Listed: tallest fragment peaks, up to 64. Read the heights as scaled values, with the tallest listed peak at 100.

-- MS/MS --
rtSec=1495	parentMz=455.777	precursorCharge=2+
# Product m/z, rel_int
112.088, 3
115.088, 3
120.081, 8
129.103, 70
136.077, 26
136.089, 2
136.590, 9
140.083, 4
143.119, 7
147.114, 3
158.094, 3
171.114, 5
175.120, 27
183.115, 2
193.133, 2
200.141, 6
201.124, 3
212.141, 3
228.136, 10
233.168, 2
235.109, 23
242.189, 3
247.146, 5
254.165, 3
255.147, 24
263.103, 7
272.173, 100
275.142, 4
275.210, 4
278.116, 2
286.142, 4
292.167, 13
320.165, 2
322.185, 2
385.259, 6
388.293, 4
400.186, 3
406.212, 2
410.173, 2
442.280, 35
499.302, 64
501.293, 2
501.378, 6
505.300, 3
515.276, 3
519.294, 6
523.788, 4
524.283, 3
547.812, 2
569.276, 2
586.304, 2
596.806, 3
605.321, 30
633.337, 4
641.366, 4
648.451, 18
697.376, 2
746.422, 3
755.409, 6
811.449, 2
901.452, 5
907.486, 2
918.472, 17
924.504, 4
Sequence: DFFILKK
Assignment confidence: fairly confident
Other possibilities: none
Modified residues: none
Calculated mass: 909.5324 Da
Backbone bonds with an ion: 5 of 6
From protein: N-acetylmuramoyl-L-alanine amidase (DEACI_0841, A0A8S0W6V9)
Location: 181-187
Residues whose order the peaks leave open: D1-F2
Peak annotations: 129.103 [y1-18] | 235.109 [a2] | 648.451 [y5] | 120.081 [imm. F] | 263.103 [b2] | 501.378 [y4] | 275.210 [y2] | 388.293 [y3] | 746.422 [b6-18] | 147.114 [y1] | 410.173 [b3]
Likely interfering peptide: YKYNKLNLGDIGGIPR (4+, m/z 456.01): 175.120 [y1] | 272.173 [y2] | 292.167 [b2] | 385.259 [y3] | 442.280 [y4] | 499.302 [y5] | 569.276 [b4] | 924.504 [b7]

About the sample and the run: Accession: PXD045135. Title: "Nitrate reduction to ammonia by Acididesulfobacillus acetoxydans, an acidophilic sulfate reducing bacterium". Derived from Acididesulfobacillus acetoxydans. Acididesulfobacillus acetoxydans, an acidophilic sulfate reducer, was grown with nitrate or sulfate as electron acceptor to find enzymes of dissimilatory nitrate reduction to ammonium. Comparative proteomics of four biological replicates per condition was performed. Sample details: strain: DSM 29876; material: cells; medium: anoxic basal medium with glycerol and yeast extract; time: mid-exponential phase; treatment: nitrate as electron acceptor (20 mM nitrate). The peptides come from proteins digested with trypsin. Fragmentation was carried out by HCD, with Orbitrap Exploris 480 as the instrument.